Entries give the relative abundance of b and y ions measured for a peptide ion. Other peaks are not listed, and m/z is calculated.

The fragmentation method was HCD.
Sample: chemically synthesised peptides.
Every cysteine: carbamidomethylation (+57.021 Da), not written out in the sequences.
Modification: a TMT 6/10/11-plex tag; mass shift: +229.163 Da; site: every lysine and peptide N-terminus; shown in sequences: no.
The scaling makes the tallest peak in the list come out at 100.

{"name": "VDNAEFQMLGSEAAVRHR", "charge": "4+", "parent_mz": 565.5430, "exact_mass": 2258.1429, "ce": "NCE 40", "m_z": [758.388,558.308,175.119,629.346,491.762,444.266,548.305,613.825,329.239,312.178,355.214,677.854,905.457,751.388,463.252,1033.515,709.422,982.518,419.736,638.385,908.450,468.279,319.696,567.347,925.496,838.464], "int": [100,92,86,77,66,63,55,43,27,25,18,12,12,11,8,6,5,5,4,4,4,3,2,2,2,1], "label": ["b5","b3","y1","b4","y9²⁺","b2","y10²⁺","y11²⁺","b1","y2","y6²⁺","y12²⁺","b6","y13²⁺","y8²⁺","b7","y6","y9","y7²⁺","y5","y16²⁺","y3","y5²⁺","y4","y8","y7"]}

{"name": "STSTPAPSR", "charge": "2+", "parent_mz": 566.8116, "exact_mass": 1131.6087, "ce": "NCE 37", "m_z": [774.419,175.119,606.330,527.294,816.421,958.504,715.373,317.202,505.282,359.204,418.250,628.341,703.382,430.241], "int": [100,82,70,38,28,28,22,19,18,12,10,9,8,7], "label": ["b6","y1","b4","y5","y8","b8","y7","b1","b3","y3","b2","y6","b5","y4"]}

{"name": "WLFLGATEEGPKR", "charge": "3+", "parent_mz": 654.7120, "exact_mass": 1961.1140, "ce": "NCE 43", "m_z": [416.250,529.334,343.729,676.402,175.119,408.250,686.451,846.508,1173.642,717.401,789.486,643.867,587.325,773.943,917.545,1286.727,815.494,1045.584,315.218,1433.795,944.536,1276.677,523.296,629.430,1116.621,558.814,894.508,472.772,1147.635,1546.879], "int": [100,94,86,69,42,33,29,26,25,21,21,17,16,14,11,11,9,9,7,7,6,6,5,5,5,4,4,3,2,2], "label": ["b1","b2","y4²⁺","b3","y1","y5²⁺","y4","b5","y9","y11²⁺","b4","y10²⁺","y9²⁺","y12²⁺","b6","y10","y5","y7","y3²⁺","y11","y6","b9","y7²⁺","y3","y8","y8²⁺","b12²⁺","y6²⁺","b8","y12"]}

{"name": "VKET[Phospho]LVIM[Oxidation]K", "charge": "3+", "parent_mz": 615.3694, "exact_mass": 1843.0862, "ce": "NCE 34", "m_z": [604.856,408.273,376.276,636.395,523.311,329.239,661.398,343.752,848.548,735.464,498.780,318.701,758.435], "int": [100,96,79,73,46,27,26,25,25,24,22,9,6], "label": ["b6²⁺","b3²⁺","y1","y3","y2","b1","b7²⁺","b2²⁺","y5","y4","b4²⁺","y3²⁺","y8²⁺"]}

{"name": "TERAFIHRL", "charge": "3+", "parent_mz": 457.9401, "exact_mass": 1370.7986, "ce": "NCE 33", "m_z": [425.262,542.809,308.684,460.260,538.346,474.279,456.780,685.414,756.452,417.737,213.135,331.218,288.203,521.301,344.203,269.677,343.211,132.102,378.729,947.551,834.467], "int": [100,98,76,67,48,43,31,25,24,22,17,17,16,13,10,7,6,5,5,4,2], "label": ["y3","b7²⁺","b3²⁺","b2","y4","b6²⁺","y7²⁺","y5","y6","b5²⁺","y3²⁺","b1","y2","y8²⁺","b4²⁺","y4²⁺","y5²⁺","y1","y6²⁺","b6","b5"]}

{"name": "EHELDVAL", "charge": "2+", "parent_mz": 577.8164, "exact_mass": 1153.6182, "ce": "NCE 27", "m_z": [427.216,476.750,512.269,853.425,203.139,369.703,952.494,625.314,496.272,738.398,132.102,302.207,1023.531], "int": [100,60,41,11,8,7,5,4,3,3,2,1,1], "label": ["b5²⁺","b6²⁺","b7²⁺","b5","y2","b4²⁺","b6","b3","b2","b4","y1","y3","b7"]}

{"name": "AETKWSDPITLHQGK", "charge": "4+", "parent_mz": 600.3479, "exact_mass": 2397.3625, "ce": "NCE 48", "m_z": [638.851,433.297,561.356,376.276,444.781,430.250,301.207,698.415,349.711,581.337,537.821,531.298,687.377,743.919,888.555,912.546,1049.589], "int": [100,77,48,36,35,16,12,11,9,9,8,7,7,4,1,1,1], "label": ["b7²⁺","y2","y3","y1","b4²⁺","b2","b1","y4","y4²⁺","b6²⁺","b5²⁺","b3","b8²⁺","b9²⁺","b4","y6","y14²⁺"]}